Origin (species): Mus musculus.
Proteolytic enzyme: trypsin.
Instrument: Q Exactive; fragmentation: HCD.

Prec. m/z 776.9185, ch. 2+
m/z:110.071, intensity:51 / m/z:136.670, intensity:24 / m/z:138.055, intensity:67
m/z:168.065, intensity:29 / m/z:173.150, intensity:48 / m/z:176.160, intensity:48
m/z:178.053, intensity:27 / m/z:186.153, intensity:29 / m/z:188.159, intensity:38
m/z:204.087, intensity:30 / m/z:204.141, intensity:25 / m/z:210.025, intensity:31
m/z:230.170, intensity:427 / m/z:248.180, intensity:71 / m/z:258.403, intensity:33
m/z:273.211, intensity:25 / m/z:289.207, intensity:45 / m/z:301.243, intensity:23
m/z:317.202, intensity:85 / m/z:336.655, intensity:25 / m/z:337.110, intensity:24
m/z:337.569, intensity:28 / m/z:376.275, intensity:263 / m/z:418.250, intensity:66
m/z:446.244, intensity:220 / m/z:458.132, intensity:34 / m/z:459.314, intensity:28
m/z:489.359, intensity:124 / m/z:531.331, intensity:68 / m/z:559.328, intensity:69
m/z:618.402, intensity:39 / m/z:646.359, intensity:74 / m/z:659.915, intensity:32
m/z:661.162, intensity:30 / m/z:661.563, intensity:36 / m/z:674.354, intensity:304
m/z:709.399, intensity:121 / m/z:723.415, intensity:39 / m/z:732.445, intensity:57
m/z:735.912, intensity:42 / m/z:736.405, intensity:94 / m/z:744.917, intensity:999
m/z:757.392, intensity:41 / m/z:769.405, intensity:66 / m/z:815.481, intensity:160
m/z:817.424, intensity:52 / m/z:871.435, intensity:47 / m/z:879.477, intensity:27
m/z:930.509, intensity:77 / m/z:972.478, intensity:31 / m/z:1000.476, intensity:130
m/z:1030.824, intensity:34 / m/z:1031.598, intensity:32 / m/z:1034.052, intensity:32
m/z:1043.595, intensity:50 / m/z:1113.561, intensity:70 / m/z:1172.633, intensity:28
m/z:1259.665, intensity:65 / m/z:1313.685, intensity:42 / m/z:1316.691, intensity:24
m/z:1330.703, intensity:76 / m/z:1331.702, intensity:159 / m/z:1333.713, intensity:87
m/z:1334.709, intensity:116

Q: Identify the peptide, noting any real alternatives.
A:
* [TMT6plex]-SEIDM[Oxidation]NEIK[TMT6plex] (confidence 99%)

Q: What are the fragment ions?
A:
  230.170 intact tag
  289.207 a_1
  317.202 b_1
  376.275 y_1
  418.250 a_2
  446.244 b_2
  489.359 y_2
  531.331 a_3
  559.328 b_3
  618.402 y_3
  646.359 a_4
  674.354 b_4
  732.445 y_4
  744.917 prec-CH4SO++
  757.392 b_5-CH4SO
  815.481 y_5-CH4SO
  871.435 b_6-CH4SO
  879.477 y_5
  930.509 y_6-CH4SO
  1000.476 b_7-CH4SO
  1043.595 y_7-CH4SO
  1113.561 b_8-CH4SO
  1172.633 y_8-CH4SO

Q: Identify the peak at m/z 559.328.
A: What appears at m/z 559.328 is b_3, namely the first 3 residues (SEI), charge 1+.

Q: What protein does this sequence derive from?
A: Annexin A1 (Anxa1, P10107), residues 304 to 312.

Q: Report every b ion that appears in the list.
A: b1, b2, b3 and b4.

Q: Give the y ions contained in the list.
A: y1, y2, y3, y4 and y5.